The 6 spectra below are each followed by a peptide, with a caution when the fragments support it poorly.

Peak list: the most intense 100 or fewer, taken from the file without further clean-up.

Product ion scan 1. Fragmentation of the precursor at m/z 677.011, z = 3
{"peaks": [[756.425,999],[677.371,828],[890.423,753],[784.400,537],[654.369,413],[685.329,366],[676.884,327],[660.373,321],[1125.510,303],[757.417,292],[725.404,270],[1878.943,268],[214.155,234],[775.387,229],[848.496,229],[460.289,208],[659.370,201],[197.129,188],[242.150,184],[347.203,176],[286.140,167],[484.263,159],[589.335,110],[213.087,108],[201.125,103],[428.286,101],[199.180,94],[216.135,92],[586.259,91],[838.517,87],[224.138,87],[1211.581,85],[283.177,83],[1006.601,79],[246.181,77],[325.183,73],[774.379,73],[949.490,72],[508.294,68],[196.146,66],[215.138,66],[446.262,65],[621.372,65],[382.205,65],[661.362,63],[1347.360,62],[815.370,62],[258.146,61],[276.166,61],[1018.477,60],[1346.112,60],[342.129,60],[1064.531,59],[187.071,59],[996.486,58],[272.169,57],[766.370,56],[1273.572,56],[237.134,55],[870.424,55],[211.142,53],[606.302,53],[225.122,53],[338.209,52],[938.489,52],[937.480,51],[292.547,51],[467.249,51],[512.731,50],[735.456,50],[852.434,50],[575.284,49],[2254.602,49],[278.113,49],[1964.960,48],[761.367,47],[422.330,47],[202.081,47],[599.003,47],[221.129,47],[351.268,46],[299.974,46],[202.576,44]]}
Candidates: {"VEYGHVVPDEFPGGVAEVK via the M+1 peak": "99%"}
Chemical formula: C93H138N22O29
Calculated monoisotopic mass: 2027.0000 Da
Cleavages seen: 9 of 18
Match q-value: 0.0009
Annotation: 756.425 is y(8); 784.400 is b(7); 685.329 is b(6); 660.373 is y(7) iso1; 1125.510 is b(10); 659.370 is y(7); 201.125 is a(2); 586.259 is b(5); 246.181 is y(2); 446.262 is y(4); 382.205 is internal PGGVA; 342.129 is internal PDE; 996.486 is b(9)

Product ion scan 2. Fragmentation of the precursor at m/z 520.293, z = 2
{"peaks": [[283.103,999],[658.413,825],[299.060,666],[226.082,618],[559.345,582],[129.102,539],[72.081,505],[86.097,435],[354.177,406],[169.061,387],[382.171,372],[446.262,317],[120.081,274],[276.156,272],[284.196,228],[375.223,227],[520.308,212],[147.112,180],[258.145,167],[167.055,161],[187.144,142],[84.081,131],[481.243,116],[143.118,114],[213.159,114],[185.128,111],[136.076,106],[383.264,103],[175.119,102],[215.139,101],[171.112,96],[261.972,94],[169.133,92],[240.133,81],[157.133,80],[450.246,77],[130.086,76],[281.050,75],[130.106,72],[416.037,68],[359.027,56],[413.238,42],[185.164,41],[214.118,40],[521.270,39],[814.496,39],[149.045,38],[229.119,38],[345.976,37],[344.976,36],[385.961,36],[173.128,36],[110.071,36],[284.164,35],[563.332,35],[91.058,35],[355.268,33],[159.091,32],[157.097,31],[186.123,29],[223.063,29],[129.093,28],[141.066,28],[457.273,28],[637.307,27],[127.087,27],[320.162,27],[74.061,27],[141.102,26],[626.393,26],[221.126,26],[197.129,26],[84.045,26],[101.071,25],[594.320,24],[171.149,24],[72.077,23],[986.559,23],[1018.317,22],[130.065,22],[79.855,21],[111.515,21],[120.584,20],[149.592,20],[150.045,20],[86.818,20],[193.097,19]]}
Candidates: {"AN(-17.03)GGVVLAVEK": "75%"}
Annotation: 283.103 is b(4); 658.413 is y(6); 226.082 is b(3); 559.345 is y(5); 129.102 is y(1)-H2O; 72.081 is V immonium; 86.097 is L/I immonium; 354.177 is a(5); 169.061 is b(2); 382.171 is b(5); 446.262 is y(4); 276.156 is y(2); 284.196 is internal VLA; 375.223 is y(3); 147.112 is y(1); 258.145 is y(2)-H2O; 84.081 is K-NH3 immonium; 481.243 is b(6); 143.118 is internal AV-CO; 213.159 is internal VL; 185.128 is internal LA; 383.264 is internal VVLA; 171.112 is internal AV; 157.133 is internal LA-CO; 130.086 is y(1)-NH3; 130.106 is y(1)-H2O iso1; 413.238 is internal LAVE; 185.164 is internal VL-CO; 214.118 is internal GGV; 814.496 is y(8); 229.119 is internal VE; 157.097 is internal GV; 141.066 is a(2); 84.045 is E-H2O immonium; 594.320 is b(7)

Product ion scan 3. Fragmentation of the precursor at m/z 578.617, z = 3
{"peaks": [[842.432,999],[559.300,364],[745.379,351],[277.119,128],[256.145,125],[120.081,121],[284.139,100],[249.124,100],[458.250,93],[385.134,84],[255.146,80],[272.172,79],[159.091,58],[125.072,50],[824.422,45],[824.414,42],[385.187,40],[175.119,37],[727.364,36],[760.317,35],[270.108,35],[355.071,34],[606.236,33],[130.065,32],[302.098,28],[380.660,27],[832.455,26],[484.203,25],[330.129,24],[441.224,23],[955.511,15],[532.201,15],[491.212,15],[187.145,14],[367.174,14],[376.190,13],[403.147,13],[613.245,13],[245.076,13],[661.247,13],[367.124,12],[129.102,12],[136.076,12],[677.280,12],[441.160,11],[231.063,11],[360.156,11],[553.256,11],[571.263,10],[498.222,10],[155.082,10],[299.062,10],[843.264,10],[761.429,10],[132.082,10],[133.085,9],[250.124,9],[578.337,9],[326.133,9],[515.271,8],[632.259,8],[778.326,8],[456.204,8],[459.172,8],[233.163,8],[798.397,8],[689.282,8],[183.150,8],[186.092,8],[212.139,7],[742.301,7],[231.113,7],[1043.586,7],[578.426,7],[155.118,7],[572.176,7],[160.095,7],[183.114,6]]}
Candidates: {"FEVDDATLPWTWPR via the M+1 peak": "99%"}
Chemical formula: C82H113N19O23
Calculated monoisotopic mass: 1731.8257 Da
Cleavages seen: 12 of 13
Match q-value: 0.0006
Annotation: 842.432 is y(6); 559.300 is y(4); 745.379 is y(5); 277.119 is b(2); 256.145 is internal PW-CO; 120.081 is F immonium; 284.139 is internal PW; 249.124 is a(2); 458.250 is y(3); 255.146 is y(2)-NH3; 272.172 is y(2); 159.091 is W immonium; 824.422 is y(6)-H2O; 385.187 is internal PWT; 175.119 is y(1); 727.364 is y(5)-H2O; 760.317 is b(7)-H2O; 606.236 is b(5); 302.098 is internal DDA; 330.129 is internal VDD; 441.224 is y(3)-NH3; 955.511 is y(7); 491.212 is b(4); 367.174 is internal PWT-H2O; 376.190 is b(3); 403.147 is internal DDAT; 677.280 is b(6); 231.063 is internal DD; 571.263 is internal PWTW; 250.124 is a(2) iso1; 778.326 is b(7); 459.172 is internal EVDD; 160.095 is W immonium iso1

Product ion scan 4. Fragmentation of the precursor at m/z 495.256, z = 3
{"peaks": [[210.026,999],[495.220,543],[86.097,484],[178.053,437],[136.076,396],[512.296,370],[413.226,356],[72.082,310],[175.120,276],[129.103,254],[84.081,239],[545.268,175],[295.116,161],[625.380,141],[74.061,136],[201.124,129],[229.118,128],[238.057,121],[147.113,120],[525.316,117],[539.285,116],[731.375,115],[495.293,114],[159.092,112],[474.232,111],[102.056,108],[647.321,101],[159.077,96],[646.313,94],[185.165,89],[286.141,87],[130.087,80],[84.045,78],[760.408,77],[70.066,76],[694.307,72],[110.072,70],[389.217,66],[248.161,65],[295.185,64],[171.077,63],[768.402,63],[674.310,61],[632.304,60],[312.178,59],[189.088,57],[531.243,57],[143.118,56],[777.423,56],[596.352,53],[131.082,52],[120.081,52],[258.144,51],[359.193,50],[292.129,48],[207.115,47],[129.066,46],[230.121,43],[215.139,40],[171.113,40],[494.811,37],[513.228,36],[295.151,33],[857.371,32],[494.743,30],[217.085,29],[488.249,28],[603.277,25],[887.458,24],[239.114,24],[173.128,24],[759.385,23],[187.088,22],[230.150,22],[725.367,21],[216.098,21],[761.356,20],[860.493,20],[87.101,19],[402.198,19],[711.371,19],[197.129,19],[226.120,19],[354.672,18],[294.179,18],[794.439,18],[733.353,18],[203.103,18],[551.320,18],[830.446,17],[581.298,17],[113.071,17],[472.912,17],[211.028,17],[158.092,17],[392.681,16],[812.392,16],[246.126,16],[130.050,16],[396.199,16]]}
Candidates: {"ASDKEYYLVTHR via the M+2 peak": "90%"}
Chemical formula: C66H100N18O21
Calculated monoisotopic mass: 1480.7310 Da
Cleavages seen: 9 of 11
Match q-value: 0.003
Annotation: 86.097 is L/I immonium; 136.076 is Y immonium; 512.296 is y(4); 413.226 is y(3); 72.082 is V immonium; 175.120 is y(1); 84.081 is K-NH3 immonium; 625.380 is y(5); 74.061 is T immonium; 539.285 is internal YYLV; 102.056 is E immonium; 159.077 is b(2); 84.045 is E-H2O immonium; 694.307 is b(6); 110.072 is H immonium; 312.178 is y(2); 531.243 is b(5); 131.082 is a(2); 207.115 is y(3)++; 513.228 is b(5)-H2O; 295.151 is y(2)-NH3; 857.371 is b(7); 87.101 is L/I immonium iso1; 402.198 is b(4); 158.092 is y(1)-NH3; 396.199 is y(3)-NH3

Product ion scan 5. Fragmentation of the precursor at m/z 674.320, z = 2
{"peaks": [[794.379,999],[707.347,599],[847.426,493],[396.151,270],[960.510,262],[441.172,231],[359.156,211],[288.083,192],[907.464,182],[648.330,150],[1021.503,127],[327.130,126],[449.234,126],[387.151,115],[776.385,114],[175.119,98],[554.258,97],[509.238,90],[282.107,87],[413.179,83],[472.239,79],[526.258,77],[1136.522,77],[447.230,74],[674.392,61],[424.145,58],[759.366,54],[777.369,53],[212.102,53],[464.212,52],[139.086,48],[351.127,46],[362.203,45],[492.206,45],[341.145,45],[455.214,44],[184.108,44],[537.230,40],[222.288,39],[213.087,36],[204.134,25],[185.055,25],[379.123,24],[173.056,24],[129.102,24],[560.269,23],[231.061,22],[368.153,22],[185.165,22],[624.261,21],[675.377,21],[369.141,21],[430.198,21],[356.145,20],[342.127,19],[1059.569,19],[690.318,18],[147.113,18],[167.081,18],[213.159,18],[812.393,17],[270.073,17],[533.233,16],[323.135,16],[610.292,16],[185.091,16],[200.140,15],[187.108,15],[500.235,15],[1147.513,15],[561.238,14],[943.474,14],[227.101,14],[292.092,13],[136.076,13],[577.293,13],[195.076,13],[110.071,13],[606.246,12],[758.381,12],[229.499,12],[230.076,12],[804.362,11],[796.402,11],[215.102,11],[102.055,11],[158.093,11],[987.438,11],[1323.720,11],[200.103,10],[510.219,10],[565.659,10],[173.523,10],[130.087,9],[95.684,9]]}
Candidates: {"(+57.02)-GPDNISPYSGQR": "70%"}
Annotation: 794.379 is y(7); 707.347 is y(6); 441.172 is b(4); 907.464 is y(8); 1021.503 is y(9); 327.130 is b(3); 175.119 is y(1); 554.258 is b(5); 413.179 is a(4); 526.258 is a(5); 1136.522 is y(10); 447.230 is y(4); 424.145 is b(4)-NH3; 212.102 is b(2); 184.108 is a(2); 537.230 is b(5)-NH3; 213.087 is internal PD; 624.261 is b(6)-NH3; 690.318 is y(6)-NH3; 167.081 is internal SP-H2O; 533.233 is internal PYSGQ; 610.292 is y(5); 185.091 is internal SP; 136.076 is Y immonium; 230.076 is internal DN; 158.093 is y(1)-NH3

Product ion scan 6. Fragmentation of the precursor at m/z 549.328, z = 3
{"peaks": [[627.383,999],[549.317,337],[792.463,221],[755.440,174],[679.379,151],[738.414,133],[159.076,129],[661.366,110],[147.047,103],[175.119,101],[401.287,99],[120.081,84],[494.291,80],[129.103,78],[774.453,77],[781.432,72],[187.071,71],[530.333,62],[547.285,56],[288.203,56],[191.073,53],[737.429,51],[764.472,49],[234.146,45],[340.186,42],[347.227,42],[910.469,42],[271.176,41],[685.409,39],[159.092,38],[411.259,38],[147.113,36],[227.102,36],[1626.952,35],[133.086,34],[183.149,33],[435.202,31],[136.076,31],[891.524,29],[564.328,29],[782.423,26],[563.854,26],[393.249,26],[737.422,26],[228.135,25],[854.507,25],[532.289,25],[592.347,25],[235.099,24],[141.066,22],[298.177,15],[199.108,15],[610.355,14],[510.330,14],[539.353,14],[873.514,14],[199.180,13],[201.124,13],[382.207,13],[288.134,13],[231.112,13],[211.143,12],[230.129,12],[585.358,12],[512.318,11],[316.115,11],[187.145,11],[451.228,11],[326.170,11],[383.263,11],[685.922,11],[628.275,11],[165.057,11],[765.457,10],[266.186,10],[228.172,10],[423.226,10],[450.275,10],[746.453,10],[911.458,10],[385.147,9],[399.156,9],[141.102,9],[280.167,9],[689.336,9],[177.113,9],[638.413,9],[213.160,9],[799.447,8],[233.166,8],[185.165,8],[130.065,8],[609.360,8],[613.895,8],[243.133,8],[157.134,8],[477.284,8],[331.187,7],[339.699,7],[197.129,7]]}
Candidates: {"VN(-17.03)GKPLSLVQPEILR": "70%"}
Annotation: 627.383 is y(5); 792.463 is b(8); 755.440 is y(6); 679.379 is b(7); 738.414 is y(6)-NH3; 661.366 is b(7)-H2O; 175.119 is y(1); 401.287 is y(3); 774.453 is b(8)-H2O; 530.333 is y(4); 288.203 is y(2); 737.429 is y(6)-H2O; 340.186 is b(7)++; 271.176 is y(2)-NH3; 411.259 is internal PLSL; 227.102 is internal PE; 183.149 is internal PL-CO; 891.524 is b(9); 228.135 is internal VQ; 854.507 is y(7); 592.347 is b(6); 298.177 is internal PLS; 199.108 is internal PE-CO; 610.355 is y(5)-NH3; 510.330 is internal PLSLV; 873.514 is b(9)-H2O; 201.124 is internal LS; 382.207 is b(4); 211.143 is internal PL; 512.318 is y(4)-H2O; 280.167 is internal PLS-H2O; 213.160 is internal LV; 185.165 is internal LV-CO; 243.133 is internal EI; 331.187 is b(7)-H2O++

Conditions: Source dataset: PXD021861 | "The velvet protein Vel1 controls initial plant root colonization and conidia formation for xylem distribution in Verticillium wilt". Sample organism: Verticillium dahliae JR2. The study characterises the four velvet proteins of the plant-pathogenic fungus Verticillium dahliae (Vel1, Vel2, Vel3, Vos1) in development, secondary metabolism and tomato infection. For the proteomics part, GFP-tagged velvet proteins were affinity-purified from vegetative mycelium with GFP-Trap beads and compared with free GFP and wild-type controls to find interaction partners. Peptides were generated by digestion with trypsin. The peptides were measured on Q Exactive HF. These are deconvoluted peaks, so an ion of higher charge, the precursor included, can appear at its 1+ m/z.